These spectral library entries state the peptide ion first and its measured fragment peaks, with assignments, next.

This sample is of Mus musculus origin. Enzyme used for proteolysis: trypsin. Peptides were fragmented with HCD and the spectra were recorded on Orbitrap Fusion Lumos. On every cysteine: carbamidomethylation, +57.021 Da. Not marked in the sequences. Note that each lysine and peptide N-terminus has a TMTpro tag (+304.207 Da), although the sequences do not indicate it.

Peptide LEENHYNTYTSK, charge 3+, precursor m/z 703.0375
110.071 637 imm H
136.076 151 imm Y
178.259 49
210.026 19
224.114 35 int. NH-CO
230.170 146
232.178 27
237.123 16
252.109 27 int. NH
273.135 21 int. HY-CO
278.114 40 int. YN
301.130 28 int. HY
305.215 90 cleaved tag
323.225 18
361.151 35 int. YNT-H2O
379.160 21 int. YNT
388.288 37
390.304 29 a1+
397.161 16
415.173 24 int. NHY
418.299 106 b1+
432.271 19
433.273 22
436.255 16
441.244 45
441.736 148
442.254 35
450.249 329
451.320 215 y1+
455.242 40 b5-H2O++
455.734 77 b5-NH3++
458.273 48
463.747 24
464.247 528 b5++
523.268 35
531.781 102
537.266 28 b6-NH3++
537.350 17
538.353 309 y2+
545.779 127 b6++
547.342 144 b2+
565.298 22
580.290 46
583.306 25
588.802 41
594.287 50 b7-NH3++
602.800 221 b7++
621.389 27 y3-H2O+
622.807 17
630.819 19
631.312 41
635.807 54
638.396 19
639.332 22
639.400 396 y3+
644.319 184 b8-H2O++
648.391 32 a3+
653.324 57 b8++
665.369 17
676.385 241 b3+
691.361 16
693.409 41
697.034 18 precursor-H2O+++
697.364 34 precursor-NH3+++
711.852 18
712.349 30
720.857 23
741.392 20
745.405 16
762.433 118 a4+
771.366 16
776.376 18 b10-H2O++
784.452 24 y4-H2O+
789.428 54
790.427 999 b4+
802.464 244 y4+
821.505 18
883.496 19
885.502 23 y5-H2O+
899.493 83 a5+
903.512 167 y5+
910.462 43 b5-NH3+
927.487 158 b5+
948.537 23
958.472 16
966.982 33
973.585 32
973.982 18
975.494 31
999.544 37 y6-H2O+
1000.529 57 y6-NH3+
1017.555 203 y6+
1090.554 26 b6+
1163.600 20 y7-NH3+
1175.600 18
1180.619 86 y7+
1204.590 18 b7+
1244.625 44
1247.634 56
1248.636 92
Confidence: 0.99